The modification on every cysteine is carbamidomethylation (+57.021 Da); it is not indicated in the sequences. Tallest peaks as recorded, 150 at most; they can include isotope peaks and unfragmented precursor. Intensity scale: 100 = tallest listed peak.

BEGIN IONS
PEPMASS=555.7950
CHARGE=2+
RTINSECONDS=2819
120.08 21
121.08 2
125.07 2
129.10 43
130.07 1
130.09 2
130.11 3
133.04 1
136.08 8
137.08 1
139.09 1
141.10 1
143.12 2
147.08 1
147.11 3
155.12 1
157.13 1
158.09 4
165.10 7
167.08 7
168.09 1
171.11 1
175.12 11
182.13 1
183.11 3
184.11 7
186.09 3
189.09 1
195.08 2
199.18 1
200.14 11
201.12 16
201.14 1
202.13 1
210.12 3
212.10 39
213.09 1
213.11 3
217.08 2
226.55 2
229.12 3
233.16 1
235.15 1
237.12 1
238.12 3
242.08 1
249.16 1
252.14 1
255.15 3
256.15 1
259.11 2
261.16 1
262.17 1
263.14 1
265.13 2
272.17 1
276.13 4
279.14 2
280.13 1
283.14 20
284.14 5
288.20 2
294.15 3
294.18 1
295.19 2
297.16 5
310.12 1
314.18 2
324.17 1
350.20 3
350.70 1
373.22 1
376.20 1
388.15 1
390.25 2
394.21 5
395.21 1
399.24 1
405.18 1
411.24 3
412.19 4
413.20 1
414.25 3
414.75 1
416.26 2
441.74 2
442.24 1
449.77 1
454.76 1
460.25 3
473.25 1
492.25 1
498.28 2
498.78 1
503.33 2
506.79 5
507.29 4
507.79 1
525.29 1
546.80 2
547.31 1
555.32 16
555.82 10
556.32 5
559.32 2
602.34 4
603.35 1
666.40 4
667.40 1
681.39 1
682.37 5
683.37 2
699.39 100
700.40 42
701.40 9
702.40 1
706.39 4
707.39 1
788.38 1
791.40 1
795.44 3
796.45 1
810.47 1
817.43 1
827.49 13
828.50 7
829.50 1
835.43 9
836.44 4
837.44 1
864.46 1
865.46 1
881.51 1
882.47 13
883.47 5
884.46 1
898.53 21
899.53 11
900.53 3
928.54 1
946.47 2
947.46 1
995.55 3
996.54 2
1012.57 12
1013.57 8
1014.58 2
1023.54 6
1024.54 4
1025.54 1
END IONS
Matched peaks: y1 at 175.12; y3 at 390.25; y4 at 503.33; y5 at 666.40; y6 at 795.44; y7 at 882.47; y7++ at 441.74; y8 at 995.55; y8++ at 498.28; b2 at 229.12; y1-NH3 at 158.09; y3-NH3 at 373.22; y7-H2O at 864.46; y7-NH3 at 865.46; a2 at 201.12; imm. Y at 136.08; imm. Y 13C at 137.08; a2 13C at 202.13; y7++ 13C at 442.24; y8++ 13C at 498.78; y5 13C at 667.40; y6 13C at 796.45; y7 13C at 883.47; y8 13C at 996.54
Leading candidate: DISEYLSKR 90%
Mods: none | Calculated monoisotopic mass: 1109.5717 Da | Mass error: +3.4 ppm | Share of listed intensity explained: 13% | Bonds covered: 7 of 8 | From protein: Alcohol dehydrogenase, class IV (Ferpe_1767, H9UE77) | Protein positions: 32-40 | Organism: Fervidobacterium pennivorans | Observed mass: 1109.575 Da | Order not fixed by the main ion series: S7-K8
Probably mixed in: FQEFVSTPR (2+, m/z 555.78): y2 at 272.17; b2 at 276.13; b3 at 405.18; y4 at 460.25; y5 at 559.32; y6 at 706.39; y7 at 835.43

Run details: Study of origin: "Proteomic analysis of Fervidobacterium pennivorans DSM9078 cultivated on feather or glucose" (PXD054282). The biological material was derived from Fervidobacterium pennivorans DSM 9078. Experimental condition: strain: DSM 9078; genome: CP003260. The enzyme used for digestion was trypsin. The data come from Orbitrap Exploris 480.